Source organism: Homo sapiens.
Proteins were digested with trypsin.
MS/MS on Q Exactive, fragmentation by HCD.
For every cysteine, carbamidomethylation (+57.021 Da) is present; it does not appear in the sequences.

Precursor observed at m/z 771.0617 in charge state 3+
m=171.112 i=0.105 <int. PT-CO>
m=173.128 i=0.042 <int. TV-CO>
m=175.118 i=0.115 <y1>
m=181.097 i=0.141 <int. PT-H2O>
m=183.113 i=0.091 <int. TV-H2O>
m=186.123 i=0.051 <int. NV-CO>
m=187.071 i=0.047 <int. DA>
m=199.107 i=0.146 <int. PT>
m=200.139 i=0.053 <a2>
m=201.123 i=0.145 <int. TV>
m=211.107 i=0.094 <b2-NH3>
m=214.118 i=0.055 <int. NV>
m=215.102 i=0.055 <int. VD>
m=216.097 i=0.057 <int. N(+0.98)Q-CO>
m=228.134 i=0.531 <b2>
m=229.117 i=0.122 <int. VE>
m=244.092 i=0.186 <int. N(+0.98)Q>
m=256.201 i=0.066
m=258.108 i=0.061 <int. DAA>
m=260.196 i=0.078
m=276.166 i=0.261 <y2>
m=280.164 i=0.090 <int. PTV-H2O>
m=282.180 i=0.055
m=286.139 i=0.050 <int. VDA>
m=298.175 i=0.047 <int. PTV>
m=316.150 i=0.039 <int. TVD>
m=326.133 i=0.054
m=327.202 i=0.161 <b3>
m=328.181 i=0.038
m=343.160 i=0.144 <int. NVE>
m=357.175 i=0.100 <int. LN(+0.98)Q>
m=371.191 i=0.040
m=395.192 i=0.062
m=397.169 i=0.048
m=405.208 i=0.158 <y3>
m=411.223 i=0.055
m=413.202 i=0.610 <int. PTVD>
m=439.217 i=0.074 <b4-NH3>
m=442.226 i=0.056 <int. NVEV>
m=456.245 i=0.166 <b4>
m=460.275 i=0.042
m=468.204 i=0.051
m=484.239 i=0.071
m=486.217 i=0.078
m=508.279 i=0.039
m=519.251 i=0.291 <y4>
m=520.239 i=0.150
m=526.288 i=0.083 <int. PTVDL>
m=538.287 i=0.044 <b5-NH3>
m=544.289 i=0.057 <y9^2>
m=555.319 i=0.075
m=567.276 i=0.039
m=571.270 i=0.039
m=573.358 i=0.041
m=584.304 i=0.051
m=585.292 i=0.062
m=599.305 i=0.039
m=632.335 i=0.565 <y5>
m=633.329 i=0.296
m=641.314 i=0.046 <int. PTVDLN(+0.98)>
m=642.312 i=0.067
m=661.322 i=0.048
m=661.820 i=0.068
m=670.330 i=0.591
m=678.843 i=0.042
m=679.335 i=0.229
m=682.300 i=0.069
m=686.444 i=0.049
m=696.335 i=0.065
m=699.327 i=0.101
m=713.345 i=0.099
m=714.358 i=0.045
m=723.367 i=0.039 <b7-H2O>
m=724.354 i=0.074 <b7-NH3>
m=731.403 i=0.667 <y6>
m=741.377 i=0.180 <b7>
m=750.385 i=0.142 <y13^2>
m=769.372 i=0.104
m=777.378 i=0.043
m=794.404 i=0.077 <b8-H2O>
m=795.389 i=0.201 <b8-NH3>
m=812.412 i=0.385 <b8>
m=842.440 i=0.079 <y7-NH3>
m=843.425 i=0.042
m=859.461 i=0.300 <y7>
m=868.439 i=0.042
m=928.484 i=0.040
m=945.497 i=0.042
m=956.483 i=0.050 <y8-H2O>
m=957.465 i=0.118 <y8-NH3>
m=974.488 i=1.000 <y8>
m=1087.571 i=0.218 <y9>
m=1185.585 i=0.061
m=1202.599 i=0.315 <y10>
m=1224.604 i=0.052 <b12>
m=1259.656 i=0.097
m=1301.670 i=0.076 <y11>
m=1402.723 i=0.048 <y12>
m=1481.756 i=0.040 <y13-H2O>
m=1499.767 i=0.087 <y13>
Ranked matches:
* LNVEVDAAPTVDLN(+0.98)QVLNETR, 98%
Mods: deamidation on N14 | Calculated mass: 2310.1703 Da | Mass error: -3.0 ppm | Explained intensity: 73% | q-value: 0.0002 | Protein: Keratin, type I cuticular Ha3-I (KRT33A, O76009) | Taxon: Homo sapiens | Observed mass: 2310.163 Da